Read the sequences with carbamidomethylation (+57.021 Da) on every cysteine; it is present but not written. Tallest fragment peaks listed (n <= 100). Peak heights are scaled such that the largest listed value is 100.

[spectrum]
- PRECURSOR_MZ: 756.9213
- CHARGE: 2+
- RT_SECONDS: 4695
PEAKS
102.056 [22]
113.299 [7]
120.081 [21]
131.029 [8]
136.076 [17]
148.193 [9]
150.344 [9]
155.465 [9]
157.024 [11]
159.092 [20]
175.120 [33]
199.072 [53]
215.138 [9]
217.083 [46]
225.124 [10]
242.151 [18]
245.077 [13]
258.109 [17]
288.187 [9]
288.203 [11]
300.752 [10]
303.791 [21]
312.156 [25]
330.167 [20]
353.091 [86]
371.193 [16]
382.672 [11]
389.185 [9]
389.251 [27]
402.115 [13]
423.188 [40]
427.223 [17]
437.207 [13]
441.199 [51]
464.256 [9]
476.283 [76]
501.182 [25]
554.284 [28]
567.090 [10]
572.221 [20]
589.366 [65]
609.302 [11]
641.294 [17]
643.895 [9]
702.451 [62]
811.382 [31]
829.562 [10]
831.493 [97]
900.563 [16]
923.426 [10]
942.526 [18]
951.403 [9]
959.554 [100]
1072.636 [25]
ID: [-17.0265]-QISELQEILSTIR [0.99]
Elemental formula: C66H113N17O23
Monoisotopic mass: 1511.8195 Da
Explained intensity: 66%
Bond coverage: 11 of 12
Protein: Nucleoprotein TPR-like isoform X1 (LOC116308293, A0A6P8J3F4)
Protein positions: 87-99
Order taken from the database: Q1-I2
Labelled peaks: E immonium (102.056), y(1) (175.120), internal-SE-H2O (199.072), internal-TI (215.138), internal-SE (217.083), b(2) (225.124), internal-LQ (242.151), internal-QE (258.109), y(2) (288.203), b(3) (312.156), internal-ISE (330.167), internal-ELQ (371.193), y(3) (389.251), b(4)-H2O (423.188), b(4) (441.199), y(4) (476.283), b(5) (554.284), y(5) (589.366), y(6) (702.451), b(7) (811.382), y(7) (831.493), y(8)-NH3 (942.526), y(8) (959.554), y(9) (1072.636)

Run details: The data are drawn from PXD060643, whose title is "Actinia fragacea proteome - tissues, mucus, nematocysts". The sample was sourced from Actinia fragacea. Recorded for this sample: extract: SDT buffer protein extract, trypsin digest. The enzyme used for digestion was trypsin. Peptides were fragmented with HCD and the spectra were recorded on Q Exactive HF.